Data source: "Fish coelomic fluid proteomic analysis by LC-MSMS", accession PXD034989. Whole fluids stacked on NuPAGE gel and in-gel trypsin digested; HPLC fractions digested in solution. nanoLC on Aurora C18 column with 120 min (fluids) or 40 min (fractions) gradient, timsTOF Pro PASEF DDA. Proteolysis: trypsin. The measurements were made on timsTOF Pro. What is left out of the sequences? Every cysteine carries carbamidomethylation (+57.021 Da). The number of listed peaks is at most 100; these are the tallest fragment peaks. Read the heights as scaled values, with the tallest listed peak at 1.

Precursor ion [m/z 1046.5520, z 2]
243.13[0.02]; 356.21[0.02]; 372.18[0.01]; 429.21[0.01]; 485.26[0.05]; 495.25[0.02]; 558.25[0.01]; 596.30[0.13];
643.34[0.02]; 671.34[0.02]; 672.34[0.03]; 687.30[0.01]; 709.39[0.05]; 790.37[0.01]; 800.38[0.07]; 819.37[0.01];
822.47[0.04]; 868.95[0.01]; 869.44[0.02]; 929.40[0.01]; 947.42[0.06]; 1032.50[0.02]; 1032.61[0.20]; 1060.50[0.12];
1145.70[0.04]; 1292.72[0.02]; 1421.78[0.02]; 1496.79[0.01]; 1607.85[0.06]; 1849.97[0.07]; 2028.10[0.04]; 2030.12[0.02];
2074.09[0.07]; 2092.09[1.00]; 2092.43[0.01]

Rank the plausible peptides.
LELEWEM(ox)LPILITNYAK (confident, 99%)

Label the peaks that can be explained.
y(4)	495.25
y(5)	596.30
y(6)	709.39
y(7)	822.47
y(9)	1032.61
y(10)	1145.70
y(11)	1292.72
y(12)	1421.78
y(13)	1607.85
y(14)(2+)	868.95
y(15)	1849.97
b(2)	243.13
b(3)	356.21
b(4)	485.26
b(5)	671.34
b(6)	800.38
b(7)	947.42
b(8)	1060.50
b(12)	1496.79
b(7)-H2O	929.40
a(5)	643.34
a(8)	1032.50
parent	2092.09
internal-ELE	372.18
internal-LEW	429.21
internal-ELEW	558.25

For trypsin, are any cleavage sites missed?
No, none.

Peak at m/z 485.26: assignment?
m/z 485.26 is due to b(4), that is, the first 4 residues (LELE), charge 1+.

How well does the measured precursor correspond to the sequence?
Calc. m/z 1046.5554, error -3.2 ppm.

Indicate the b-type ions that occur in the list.
b2, b3, b4, b5, b6, b7, b8 and b12.